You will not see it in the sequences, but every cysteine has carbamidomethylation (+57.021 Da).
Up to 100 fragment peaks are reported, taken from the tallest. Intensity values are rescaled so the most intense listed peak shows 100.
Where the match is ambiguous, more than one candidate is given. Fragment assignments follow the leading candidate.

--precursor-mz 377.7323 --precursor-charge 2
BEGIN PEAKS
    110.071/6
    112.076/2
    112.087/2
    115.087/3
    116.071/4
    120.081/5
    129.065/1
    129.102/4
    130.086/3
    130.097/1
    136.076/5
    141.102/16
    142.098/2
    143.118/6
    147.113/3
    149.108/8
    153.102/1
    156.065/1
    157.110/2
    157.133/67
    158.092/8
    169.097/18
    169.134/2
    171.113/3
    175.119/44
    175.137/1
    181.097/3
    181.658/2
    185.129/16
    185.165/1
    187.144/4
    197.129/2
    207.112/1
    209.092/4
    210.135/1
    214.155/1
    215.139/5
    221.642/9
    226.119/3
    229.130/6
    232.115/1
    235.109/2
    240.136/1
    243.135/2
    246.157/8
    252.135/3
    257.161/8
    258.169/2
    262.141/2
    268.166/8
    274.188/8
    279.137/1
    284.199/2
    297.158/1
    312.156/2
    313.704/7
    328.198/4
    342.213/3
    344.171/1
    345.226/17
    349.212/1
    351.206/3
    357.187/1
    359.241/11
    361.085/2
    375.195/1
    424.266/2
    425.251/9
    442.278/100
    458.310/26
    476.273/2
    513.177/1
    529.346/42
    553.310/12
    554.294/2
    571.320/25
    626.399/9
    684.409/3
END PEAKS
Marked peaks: 112.087 Imm-R-NH3, 129.065 b2, 157.110 y1-H2O, 158.092 y1-NH3, 175.119 y1, 226.119 b3, 229.130 y2-NH3, 240.136 APA internal, 246.157 y2, 268.166 PAV internal, 284.199 AVI internal, 297.158 b4, 313.704 y6²⁺, 342.213 y3-NH3, 359.241 y3, 458.310 y4, 529.346 y5, 626.399 y6
Best candidate: GAPAVIAR
Reliability: near certain, 99%
Modified residues: none
Chemical formula: C33H59N11O9
Error: +0.4 ppm
Intensity explained: 30%
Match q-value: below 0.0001
Organism: Mycobacterium tuberculosis
Observed mass: 753.450 Da

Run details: The sample was obtained from Mycobacterium tuberculosis H37Rv. The sample was digested using trypsin. Spectra from Orbitrap Eclipse.